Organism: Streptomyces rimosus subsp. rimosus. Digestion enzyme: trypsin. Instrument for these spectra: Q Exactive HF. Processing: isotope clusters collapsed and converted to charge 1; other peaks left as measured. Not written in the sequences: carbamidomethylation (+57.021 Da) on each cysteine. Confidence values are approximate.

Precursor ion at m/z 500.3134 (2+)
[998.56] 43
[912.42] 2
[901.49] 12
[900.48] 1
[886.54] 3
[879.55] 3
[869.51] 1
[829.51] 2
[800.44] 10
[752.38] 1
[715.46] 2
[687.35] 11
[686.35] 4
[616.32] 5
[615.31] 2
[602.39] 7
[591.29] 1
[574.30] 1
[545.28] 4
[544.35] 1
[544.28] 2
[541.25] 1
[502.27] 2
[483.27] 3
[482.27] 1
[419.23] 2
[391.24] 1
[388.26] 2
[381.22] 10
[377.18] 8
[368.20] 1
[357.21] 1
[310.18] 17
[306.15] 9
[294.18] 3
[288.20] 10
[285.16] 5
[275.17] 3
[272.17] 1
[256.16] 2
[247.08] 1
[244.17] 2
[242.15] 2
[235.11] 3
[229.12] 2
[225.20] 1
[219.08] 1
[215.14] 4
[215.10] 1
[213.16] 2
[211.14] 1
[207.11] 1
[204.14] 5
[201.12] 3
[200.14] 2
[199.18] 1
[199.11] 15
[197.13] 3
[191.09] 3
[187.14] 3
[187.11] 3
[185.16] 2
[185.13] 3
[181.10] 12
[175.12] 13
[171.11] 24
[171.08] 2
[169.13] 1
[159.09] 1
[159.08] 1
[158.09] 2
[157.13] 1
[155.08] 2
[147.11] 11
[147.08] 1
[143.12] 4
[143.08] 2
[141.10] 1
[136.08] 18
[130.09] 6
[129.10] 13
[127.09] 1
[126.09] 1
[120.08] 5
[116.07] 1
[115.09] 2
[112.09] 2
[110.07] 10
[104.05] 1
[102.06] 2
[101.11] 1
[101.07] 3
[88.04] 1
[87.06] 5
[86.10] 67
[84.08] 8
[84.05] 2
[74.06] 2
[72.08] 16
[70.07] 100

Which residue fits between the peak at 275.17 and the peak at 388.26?
Delta = 113.09; match: leucine or isoleucine (L/I) (residue mass 113.08).

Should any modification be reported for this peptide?
No reportable modification.

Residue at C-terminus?
Lysine, symbol K.

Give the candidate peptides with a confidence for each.
LGNLTLLAGK (confident, 99%)

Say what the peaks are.
86.10: L/I immonium | 171.11: b(2) | 129.10: y(1)-H2O | 147.11: y(1) | 381.22: b(4)-NH3 | 84.08: K-NH3 immonium | 602.39: y(6) | 130.09: y(1)-NH3 | 285.16: b(3) | 204.14: y(2) | 87.06: N immonium | 143.12: a(2) | 275.17: y(3) | 886.54: y(9) | 187.11: y(2)-NH3 | 74.06: T immonium | 388.26: y(4) | 242.15: LAG internal | 829.51: y(8) | 101.11: K immonium | 869.51: y(9)-NH3

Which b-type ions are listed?
b2 and b3.

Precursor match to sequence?
Against the calculated m/z of 500.3135, the error is -0.2 ppm.

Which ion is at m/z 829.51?
m/z 829.51 is identified as y(8), representing the last 8 residues (NLTLLAGK), charge 1+.

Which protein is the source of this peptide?
DUF262 domain-containing protein (SRIMR7_12685, A0ABY3YZ59), residues 508 to 517.